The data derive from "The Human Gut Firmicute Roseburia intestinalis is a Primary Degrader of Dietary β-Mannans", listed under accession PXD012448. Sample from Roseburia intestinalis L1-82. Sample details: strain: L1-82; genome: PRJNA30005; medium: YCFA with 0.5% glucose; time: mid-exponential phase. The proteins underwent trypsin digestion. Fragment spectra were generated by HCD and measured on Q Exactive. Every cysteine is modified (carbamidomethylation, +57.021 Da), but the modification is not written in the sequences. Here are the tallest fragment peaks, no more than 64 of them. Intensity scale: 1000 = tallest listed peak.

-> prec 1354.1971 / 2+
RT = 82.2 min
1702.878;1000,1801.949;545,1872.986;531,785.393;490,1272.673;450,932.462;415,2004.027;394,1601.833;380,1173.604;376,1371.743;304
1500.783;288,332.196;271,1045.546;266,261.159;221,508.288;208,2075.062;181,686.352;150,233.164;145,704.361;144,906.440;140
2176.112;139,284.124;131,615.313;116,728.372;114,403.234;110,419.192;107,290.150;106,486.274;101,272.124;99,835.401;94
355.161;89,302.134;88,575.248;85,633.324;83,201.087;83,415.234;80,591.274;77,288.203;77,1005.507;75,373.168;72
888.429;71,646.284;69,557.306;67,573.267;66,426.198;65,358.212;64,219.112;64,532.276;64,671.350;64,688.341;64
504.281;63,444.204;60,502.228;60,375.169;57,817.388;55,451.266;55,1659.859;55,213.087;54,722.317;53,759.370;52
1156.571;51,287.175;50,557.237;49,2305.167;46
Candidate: LFAAETAMAVTTEVVQLFGGYGYIR, probability 0.99
Modified residues: none | Formula: C125H191N29O36S | Theoretical neutral mass: 2706.3727 Da | Precursor error: +2.6 ppm | Bonds covered: 22 of 24 | From protein: Acyl-CoA dehydrogenase, C-terminal domain protein (bcd, C7G575) | Position in protein: 326-350 | Measured neutral mass: 2706.380 Da | Order not fixed by the main ion series: L1-F2, I24-R25
Ion assignments: 201.087 -> int. AE | 219.112 -> int. FA | 233.164 -> a2 | 261.159 -> b2 | 272.124 -> int. AAE | 284.124 -> int. AET-H2O | 288.203 -> y2 | 290.150 -> int. FAA | 302.134 -> int. AET | 332.196 -> b3 | 375.169 -> int. TAMA | 403.234 -> b4 | 419.192 -> int. FAAE | 451.266 -> y3 | 504.281 -> a5 | 508.288 -> y4 | 532.276 -> b5 | 615.313 -> b6-H2O | 633.324 -> b6 | 671.350 -> y5 | 686.352 -> b7-H2O | 704.361 -> b7 | 728.372 -> y6 | 785.393 -> y7 | 817.388 -> b8-H2O | 835.401 -> b8 | 888.429 -> b9-H2O | 906.440 -> b9 | 932.462 -> y8 | 1005.507 -> b10 | 1045.546 -> y9 | 1156.571 -> y10-NH3 | 1173.604 -> y10 | 1272.673 -> y11 | 1371.743 -> y12 | 1500.783 -> y13 | 1601.833 -> y14 | 1702.878 -> y15 | 1801.949 -> y16 | 1872.986 -> y17 | 2004.027 -> y18 | 2075.062 -> y19 | 2176.112 -> y20 | 2305.167 -> y21